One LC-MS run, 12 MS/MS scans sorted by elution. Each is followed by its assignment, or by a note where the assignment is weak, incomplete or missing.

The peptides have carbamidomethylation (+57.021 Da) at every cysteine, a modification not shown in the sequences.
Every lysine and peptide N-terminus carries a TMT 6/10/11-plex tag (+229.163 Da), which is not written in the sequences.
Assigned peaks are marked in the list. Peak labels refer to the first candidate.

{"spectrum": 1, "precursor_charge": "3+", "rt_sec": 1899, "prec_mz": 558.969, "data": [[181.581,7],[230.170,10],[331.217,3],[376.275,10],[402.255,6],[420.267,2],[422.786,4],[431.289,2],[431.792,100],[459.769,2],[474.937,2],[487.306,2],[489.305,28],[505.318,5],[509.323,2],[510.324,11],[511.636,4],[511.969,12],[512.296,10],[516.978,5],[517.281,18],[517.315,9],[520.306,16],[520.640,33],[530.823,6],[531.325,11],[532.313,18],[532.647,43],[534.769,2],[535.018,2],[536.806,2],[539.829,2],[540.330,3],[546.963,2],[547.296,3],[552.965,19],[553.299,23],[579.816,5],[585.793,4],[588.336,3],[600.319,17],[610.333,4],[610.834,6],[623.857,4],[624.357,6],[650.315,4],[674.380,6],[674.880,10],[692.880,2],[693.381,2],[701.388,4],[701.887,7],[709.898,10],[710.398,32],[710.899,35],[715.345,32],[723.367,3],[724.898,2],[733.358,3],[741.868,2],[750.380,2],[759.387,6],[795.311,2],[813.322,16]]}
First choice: unknown
Measured neutral mass: 1673.885 Da

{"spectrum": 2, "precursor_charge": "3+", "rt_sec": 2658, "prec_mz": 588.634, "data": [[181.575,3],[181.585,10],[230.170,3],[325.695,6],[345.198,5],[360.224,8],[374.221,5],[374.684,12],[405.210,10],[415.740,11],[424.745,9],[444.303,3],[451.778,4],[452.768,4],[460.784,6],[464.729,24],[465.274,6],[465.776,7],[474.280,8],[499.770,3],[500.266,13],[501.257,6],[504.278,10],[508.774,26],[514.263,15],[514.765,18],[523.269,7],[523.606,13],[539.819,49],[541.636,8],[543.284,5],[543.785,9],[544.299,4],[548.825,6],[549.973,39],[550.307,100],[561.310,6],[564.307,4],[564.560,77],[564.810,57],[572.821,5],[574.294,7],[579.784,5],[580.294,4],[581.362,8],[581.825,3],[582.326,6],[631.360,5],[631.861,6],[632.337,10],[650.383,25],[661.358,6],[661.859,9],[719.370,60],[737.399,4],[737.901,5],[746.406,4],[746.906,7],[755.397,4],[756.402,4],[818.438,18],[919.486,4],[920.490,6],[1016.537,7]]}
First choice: none found
Measured neutral mass: 1762.880 Da

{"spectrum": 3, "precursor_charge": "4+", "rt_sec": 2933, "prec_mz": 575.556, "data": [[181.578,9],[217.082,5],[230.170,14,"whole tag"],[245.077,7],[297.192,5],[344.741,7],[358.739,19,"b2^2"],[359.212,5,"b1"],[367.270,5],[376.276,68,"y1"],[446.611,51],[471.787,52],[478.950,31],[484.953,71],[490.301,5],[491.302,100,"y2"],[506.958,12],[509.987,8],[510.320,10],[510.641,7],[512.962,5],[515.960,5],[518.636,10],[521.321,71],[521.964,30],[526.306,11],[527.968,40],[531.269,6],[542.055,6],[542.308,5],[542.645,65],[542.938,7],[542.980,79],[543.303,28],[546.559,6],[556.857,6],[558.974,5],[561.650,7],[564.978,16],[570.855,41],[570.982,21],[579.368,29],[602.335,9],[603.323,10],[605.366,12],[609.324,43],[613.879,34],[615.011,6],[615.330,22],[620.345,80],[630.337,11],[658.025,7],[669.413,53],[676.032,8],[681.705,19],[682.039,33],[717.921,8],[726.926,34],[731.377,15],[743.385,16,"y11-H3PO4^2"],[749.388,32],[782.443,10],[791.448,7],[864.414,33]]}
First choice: EKGS[Phospho]ILNHYNNDK
ID confidence: unlikely
Next best: nothing close
Measured neutral mass: 2298.195 Da

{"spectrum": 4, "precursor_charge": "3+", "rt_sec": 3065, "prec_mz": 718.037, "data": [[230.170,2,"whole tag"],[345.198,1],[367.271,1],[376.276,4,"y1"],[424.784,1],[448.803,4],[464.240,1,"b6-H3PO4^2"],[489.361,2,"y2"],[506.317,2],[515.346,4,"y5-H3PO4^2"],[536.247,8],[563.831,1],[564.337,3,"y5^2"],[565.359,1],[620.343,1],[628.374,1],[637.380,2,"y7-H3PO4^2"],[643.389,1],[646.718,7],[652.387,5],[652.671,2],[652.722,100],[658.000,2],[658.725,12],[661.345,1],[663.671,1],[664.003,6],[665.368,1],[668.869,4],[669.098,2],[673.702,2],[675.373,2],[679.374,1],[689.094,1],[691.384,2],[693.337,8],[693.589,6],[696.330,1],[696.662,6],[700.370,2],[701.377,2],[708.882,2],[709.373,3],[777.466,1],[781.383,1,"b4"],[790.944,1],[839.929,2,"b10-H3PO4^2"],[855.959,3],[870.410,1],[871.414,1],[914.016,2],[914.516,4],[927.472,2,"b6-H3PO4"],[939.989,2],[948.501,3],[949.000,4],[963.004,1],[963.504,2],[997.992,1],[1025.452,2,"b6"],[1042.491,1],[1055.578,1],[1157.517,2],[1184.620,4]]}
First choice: S[Phospho]LRDEDNKS[Phospho]IK
ID confidence: possible
Next best: nothing close
Measured neutral mass: 2151.089 Da

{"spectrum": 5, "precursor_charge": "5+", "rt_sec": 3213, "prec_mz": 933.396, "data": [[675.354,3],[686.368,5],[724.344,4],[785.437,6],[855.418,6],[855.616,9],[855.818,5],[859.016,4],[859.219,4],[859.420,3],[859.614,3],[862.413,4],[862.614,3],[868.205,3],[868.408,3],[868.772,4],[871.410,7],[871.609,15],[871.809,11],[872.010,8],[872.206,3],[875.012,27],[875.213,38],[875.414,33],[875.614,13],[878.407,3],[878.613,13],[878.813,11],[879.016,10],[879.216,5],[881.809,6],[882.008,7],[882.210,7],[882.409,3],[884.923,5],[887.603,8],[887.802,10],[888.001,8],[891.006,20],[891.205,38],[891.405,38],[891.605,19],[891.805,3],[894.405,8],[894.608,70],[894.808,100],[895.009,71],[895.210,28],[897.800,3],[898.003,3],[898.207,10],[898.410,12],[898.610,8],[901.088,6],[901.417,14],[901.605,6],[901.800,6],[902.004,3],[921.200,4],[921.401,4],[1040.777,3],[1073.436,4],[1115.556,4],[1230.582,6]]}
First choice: none found
Measured neutral mass: 4661.944 Da

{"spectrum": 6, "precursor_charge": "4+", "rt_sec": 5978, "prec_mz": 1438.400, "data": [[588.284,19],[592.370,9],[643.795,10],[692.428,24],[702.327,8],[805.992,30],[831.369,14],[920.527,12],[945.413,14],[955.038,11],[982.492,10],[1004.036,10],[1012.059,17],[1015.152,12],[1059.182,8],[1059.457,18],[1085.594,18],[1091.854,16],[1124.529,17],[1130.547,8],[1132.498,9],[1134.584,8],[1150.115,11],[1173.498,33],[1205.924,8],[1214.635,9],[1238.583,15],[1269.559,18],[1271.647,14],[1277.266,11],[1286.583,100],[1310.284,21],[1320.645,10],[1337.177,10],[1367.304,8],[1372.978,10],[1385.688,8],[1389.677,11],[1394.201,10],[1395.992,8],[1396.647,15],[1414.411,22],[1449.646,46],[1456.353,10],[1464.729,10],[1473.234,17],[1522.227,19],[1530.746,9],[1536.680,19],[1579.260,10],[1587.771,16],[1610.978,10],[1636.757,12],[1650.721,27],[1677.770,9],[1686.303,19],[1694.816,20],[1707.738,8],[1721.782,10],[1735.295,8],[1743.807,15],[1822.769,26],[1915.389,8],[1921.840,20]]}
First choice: no peptide assigned
Measured neutral mass: 5749.571 Da

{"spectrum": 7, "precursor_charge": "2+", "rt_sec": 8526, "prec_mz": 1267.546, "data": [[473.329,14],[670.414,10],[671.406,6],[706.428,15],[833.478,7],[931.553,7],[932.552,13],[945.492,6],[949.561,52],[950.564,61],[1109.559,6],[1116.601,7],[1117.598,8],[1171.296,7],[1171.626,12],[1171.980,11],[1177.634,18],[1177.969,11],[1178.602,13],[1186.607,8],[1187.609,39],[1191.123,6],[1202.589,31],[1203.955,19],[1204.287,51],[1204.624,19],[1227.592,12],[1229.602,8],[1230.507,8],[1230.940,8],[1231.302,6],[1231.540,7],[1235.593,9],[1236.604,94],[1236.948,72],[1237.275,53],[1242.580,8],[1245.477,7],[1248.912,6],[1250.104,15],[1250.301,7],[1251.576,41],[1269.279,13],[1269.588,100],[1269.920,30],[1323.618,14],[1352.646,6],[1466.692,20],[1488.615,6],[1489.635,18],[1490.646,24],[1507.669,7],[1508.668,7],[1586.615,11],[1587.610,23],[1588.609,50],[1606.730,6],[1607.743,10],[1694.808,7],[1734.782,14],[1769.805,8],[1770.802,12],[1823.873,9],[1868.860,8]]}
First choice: unknown
Measured neutral mass: 2533.077 Da

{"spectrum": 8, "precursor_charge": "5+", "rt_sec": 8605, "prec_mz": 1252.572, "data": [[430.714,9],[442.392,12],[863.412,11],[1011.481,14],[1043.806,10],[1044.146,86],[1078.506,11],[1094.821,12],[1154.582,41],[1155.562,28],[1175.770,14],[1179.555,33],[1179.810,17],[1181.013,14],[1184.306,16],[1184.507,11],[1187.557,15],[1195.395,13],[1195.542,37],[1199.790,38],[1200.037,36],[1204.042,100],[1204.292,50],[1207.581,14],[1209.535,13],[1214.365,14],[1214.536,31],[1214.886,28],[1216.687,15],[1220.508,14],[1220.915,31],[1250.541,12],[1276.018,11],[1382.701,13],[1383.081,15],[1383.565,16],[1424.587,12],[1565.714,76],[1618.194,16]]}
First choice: no peptide assigned
Measured neutral mass: 6257.824 Da

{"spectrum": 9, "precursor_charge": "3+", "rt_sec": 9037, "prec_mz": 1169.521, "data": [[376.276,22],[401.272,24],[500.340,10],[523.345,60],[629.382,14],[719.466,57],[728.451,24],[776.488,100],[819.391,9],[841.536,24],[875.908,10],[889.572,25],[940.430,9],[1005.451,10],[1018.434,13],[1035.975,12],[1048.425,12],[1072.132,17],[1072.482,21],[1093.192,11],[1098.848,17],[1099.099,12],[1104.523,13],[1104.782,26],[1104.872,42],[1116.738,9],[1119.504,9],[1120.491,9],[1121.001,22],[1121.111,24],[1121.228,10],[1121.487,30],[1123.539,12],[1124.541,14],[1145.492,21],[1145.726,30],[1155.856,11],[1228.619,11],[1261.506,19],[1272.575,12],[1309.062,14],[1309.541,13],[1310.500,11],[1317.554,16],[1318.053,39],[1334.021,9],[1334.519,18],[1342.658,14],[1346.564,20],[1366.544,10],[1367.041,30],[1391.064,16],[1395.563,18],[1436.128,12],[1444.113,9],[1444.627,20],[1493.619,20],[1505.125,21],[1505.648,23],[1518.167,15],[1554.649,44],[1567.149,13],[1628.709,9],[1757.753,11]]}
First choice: no reliable match
Measured neutral mass: 3505.541 Da

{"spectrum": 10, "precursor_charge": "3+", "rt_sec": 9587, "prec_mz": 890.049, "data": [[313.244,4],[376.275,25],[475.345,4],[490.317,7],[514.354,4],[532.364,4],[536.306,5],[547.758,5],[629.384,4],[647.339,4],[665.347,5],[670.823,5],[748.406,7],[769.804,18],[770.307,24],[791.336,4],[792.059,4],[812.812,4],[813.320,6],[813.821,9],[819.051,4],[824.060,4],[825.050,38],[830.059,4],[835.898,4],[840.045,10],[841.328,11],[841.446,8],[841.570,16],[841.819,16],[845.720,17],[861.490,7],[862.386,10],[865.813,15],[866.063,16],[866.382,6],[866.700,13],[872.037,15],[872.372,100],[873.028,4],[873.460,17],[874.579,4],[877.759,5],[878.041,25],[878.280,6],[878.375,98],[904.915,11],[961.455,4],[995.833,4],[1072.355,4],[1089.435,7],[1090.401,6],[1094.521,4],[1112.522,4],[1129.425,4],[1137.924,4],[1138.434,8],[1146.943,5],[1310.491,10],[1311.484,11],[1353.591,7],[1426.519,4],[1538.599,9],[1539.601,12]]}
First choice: unidentified
Measured neutral mass: 2667.125 Da

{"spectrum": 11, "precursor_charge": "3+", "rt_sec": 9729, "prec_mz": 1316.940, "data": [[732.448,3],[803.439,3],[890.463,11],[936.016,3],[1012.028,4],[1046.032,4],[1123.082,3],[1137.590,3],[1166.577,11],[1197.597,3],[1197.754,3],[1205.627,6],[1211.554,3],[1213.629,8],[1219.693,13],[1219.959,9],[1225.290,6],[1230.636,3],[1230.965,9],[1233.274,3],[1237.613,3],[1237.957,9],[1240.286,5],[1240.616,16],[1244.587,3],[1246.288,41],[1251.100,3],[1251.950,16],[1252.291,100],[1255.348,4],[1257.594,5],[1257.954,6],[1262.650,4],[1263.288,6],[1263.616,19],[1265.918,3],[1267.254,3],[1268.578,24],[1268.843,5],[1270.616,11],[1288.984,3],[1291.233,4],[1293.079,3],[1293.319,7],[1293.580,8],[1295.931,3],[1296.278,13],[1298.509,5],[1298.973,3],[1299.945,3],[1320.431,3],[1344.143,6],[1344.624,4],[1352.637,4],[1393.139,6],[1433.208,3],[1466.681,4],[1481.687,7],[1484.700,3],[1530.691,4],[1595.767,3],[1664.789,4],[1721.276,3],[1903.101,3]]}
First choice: none found
Measured neutral mass: 3947.798 Da

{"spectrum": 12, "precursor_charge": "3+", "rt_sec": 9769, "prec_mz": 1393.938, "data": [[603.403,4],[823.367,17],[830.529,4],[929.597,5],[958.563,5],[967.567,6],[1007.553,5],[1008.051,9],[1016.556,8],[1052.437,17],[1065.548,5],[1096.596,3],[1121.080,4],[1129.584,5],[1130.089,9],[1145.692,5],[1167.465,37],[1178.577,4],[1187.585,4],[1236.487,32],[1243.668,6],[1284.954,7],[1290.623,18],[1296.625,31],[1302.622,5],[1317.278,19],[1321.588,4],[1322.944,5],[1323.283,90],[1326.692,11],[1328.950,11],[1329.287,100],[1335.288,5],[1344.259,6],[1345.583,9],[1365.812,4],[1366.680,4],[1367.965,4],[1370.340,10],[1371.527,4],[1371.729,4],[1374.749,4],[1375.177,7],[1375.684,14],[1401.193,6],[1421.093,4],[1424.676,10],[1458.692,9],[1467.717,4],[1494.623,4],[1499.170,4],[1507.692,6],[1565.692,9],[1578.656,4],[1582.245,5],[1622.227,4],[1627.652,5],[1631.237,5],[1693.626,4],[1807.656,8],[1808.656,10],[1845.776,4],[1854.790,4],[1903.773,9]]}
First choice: none found
Measured neutral mass: 4178.792 Da

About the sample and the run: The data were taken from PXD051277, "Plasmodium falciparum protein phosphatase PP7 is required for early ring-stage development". Sample origin: Plasmodium falciparum 3D7. The study examines the role of the calcium-dependent phosphatase PP7 in asexual blood-stage Plasmodium falciparum using a rapamycin-inducible DiCre gene disruption line. Schizonts from vehicle (DMSO) and rapamycin-treated PP7-HA:loxP parasites (five replicates each) were pooled into one TMT10plex set for phosphoproteomics, so each run mixes both conditions. Saponin-lysed schizont pellets, urea lysis, LysC/trypsin digestion, TMT10plex labelling and pooling, SMOAC (TiO2 then Fe-NTA) phosphopeptide enrichment, basic reversed-phase fractionation; Orbitrap Eclipse with HCD MS2 or SPS-MS3 acquisition. Conditions of this sample: strain: 3D7 DiCre PP7-HA:loxP; material: schizonts (saponin-lysed parasite pellet); medium: RPMI 1640 with Albumax II in human erythrocytes; extract: SMOAC phosphopeptide enrichment, basic reversed-phase fractionation; tmt channels: vehicle (DMSO) vs rapamycin-induced PP7 disruption, 5 each; fraction: fraction 4. Proteolysis: trypsin. Spectra were acquired by CID fragmentation; the instrument was Orbitrap Eclipse.